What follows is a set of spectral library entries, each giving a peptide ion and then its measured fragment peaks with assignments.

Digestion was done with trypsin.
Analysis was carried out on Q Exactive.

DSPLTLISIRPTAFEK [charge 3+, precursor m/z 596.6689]
157.06	80	?
157.10	54	?
157.13	286	?
158.09	51	?
159.09	80	?
169.10	50	?
169.13	80	?
171.11	54	?
173.13	112	?
175.07	427	a2
175.09	53	?
175.12	352	?
183.15	999	?
185.06	52	b2-H2O
185.13	99	?
187.07	58	?
187.11	78	?
187.14	505	?
197.13	102	?
199.18	96	?
201.09	74	?
201.11	58	?
201.12	376	?
203.07	117	b2
211.14	394	?
215.14	470	?
217.13	76	?
221.13	64	?
224.39	51	?
229.12	99	?
240.13	75	?
243.13	63	?
244.17	94	?
248.14	55	?
254.11	209	?
254.15	53	?
258.15	222	y2-H2O
276.16	212	y2
282.11	244	b3-H2O
294.18	122	int(PLT-H2O)
310.21	98	?
312.19	266	int(PLT)
315.20	253	?
386.24	67	?
401.21	77	?
423.22	96	y3
523.65	71	?
523.73	67	?
581.33	241	y10++
581.84	76	?
637.88	73	y11++
650.35	72	?
688.40	336	y12++
688.91	371	?
692.37	126	y6
744.94	125	y13++
745.44	240	?
793.47	190	y14++
942.44	222	?
1048.57	372	y9
1161.66	233	y10
1162.67	237	?
1229.69	120	?
1230.69	125	?
1274.76	89	y11
Assignment confidence: secure

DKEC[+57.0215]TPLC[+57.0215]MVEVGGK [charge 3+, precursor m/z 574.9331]
159.09	102	?
171.11	68	?
173.09	79	?
173.13	76	?
175.09	408	?
175.12	126	?
183.15	380	int(PL-CO)
187.09	80	b3++
189.09	67	?
200.14	65	?
201.12	163	int(VE-CO)
203.12	119	int(MV-CO)
204.13	273	y2
211.14	102	int(PL)
216.08	145	?
217.08	163	?
227.07	85	?
229.12	373	int(VE)
231.11	80	int(MV)
234.14	134	?
244.09	418	?
244.13	72	b2
244.17	157	?
249.10	83	?
261.16	980	y3
264.08	102	int(C[+57.0215]M-CO)
272.13	80	?
283.14	82	?
288.20	83	?
292.08	318	int(C[+57.0215]M)
306.16	125	?
352.16	75	?
355.16	78	b3-H2O
360.23	897	y4
373.17	107	b3
391.15	137	int(C[+57.0215]MV)
408.70	144	?
471.26	273	y5-H2O
489.27	853	y5
520.19	120	int(C[+57.0215]MVE)
533.20	109	b4
579.33	98	?
588.34	935	y6
607.37	378	?
616.24	425	b5-H2O
632.33	114	?
634.25	851	b5
643.30	97	?
719.38	744	y7
792.44	112	?
793.44	136	?
816.41	642	?
818.42	115	?
826.38	129	b7-H2O
844.39	392	b7
850.44	445	?
879.41	999	y8
907.53	108	?
Assignment confidence: secure

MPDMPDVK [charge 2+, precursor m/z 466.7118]
70.06	34	?
70.07	428	P immonium
72.08	370	V immonium
74.06	79	?
84.05	43	?
84.08	103	K-NH3 immonium
86.10	999	?
86.78	22	?
87.06	36	?
101.07	33	?
102.06	91	?
104.05	421	M immonium
110.07	33	?
120.08	155	?
127.05	32	?
129.07	35	?
129.10	347	y1-H2O
130.09	81	y1-NH3
132.39	23	?
133.04	21	?
136.08	39	?
143.12	34	?
147.11	177	y1
157.10	41	?
157.13	27	?
159.09	84	?
159.11	34	?
171.08	28	?
171.11	31	?
173.13	149	?
175.12	44	?
185.17	198	?
187.07	30	?
187.14	42	?
197.13	41	?
199.11	23	?
201.11	23	a2
201.12	82	?
213.09	83	?
215.14	103	?
217.08	27	?
218.06	23	?
243.13	26	?
246.18	182	y2
262.15	36	?
272.17	28	?
344.13	74	b3
401.20	73	y7++
409.71	75	?
458.26	43	y4
529.31	45	?
540.28	106	?
540.79	127	?
589.30	29	y5
620.32	34	?
704.33	36	y6
721.37	34	?
722.36	35	?
755.39	24	?
798.47	24	?
801.37	105	y7
818.44	27	?
Assignment confidence: probable